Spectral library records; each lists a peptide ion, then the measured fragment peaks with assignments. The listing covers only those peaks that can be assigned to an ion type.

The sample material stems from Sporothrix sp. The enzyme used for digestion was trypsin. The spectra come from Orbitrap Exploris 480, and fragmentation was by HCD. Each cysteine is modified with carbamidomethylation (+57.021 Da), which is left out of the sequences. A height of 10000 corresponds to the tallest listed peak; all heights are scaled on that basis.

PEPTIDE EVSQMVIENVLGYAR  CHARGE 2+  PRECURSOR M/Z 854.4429
136.0758 / 3801 (Y immonium)
175.1207 / 2207 (y1)
201.1236 / 10000 (a2)
426.1989 / 2048 (b4-H2O)
466.2454 / 2247 (y4)
792.4391 / 2625 (y7)
921.4783 / 4758 (y8)
1034.5662 / 8013 (y9)
1133.6340 / 5508 (y10)
1264.6766 / 3352 (y11)
Reliability: 99%

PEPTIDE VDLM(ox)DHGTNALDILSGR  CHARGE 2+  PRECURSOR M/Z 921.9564
175.1190 / 3018 (y1)
319.1743 / 1950 (y3)
432.2578 / 1354 (y4)
545.3445 / 2538 (y5)
627.3319 / 1826 (y12^2+)
782.9118 / 2451 (y15-CH4SO^2+)
814.9080 / 1673 (y15^2+)
889.9552 / 10000 (precursor-CH4SO^2+)
912.9427 / 2178 (precursor-H2O^2+)
958.5323 / 1469 (y9)
1116.6044 / 4930 (y11)
1253.6656 / 1528 (y12)
1368.6995 / 1399 (y13)
Reliability: 99%

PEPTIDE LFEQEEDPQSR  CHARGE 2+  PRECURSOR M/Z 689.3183
120.0809 / 4996 (F immonium)
175.1192 / 3079 (y1)
233.1653 / 5719 (a2)
261.1598 / 2671 (b2)
487.2632 / 10000 (y4)
602.2870 / 1729 (y5)
731.3307 / 2157 (y6)
860.3762 / 3054 (y7)
988.4358 / 2287 (b8)
1117.4733 / 3471 (y9)
Reliability: 99%